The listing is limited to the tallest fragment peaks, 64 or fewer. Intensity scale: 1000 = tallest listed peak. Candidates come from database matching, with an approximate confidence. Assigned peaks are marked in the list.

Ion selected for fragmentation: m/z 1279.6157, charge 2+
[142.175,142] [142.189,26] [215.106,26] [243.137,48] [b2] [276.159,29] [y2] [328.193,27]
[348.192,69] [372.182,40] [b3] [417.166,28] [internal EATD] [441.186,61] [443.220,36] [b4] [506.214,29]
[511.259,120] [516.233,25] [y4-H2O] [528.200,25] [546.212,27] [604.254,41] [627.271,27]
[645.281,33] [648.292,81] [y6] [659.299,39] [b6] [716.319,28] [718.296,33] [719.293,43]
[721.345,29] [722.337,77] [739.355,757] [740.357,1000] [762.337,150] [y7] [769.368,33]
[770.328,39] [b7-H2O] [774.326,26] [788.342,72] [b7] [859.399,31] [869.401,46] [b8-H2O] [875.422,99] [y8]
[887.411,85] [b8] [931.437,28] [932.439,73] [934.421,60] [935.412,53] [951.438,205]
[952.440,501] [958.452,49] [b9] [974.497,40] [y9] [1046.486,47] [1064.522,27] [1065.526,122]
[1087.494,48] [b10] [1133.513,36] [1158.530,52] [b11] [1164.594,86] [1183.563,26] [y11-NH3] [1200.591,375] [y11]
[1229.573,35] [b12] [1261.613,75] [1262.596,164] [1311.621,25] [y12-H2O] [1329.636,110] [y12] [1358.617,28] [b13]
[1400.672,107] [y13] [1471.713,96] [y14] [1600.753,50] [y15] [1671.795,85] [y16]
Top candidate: LEEATDEVAEAAEPEVINGGEEKE (prob. 90%)
Modified residues: none; Formula: C106H168N26O47; Theoretical neutral mass: 2557.1555 Da; Precursor mass error: +24.0 ppm; Share of listed intensity explained: 32%; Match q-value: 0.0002; Protein match: Large ribosomal subunit protein bL25 (ctc, A0A1D2L6R4); Taxon: Brochothrix thermosphacta; Residues the ladder does not order: L1-E2, T5-D6, P14-E15, G19-E22, K23-E24

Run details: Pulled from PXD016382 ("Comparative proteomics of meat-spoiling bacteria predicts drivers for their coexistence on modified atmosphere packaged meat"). Conditions of this sample: material: bacterial cells; medium: meat simulation medium; time: exponential growth phase. Proteolysis: trypsin. How were the spectra acquired? On Q Exactive HF-X, using HCD.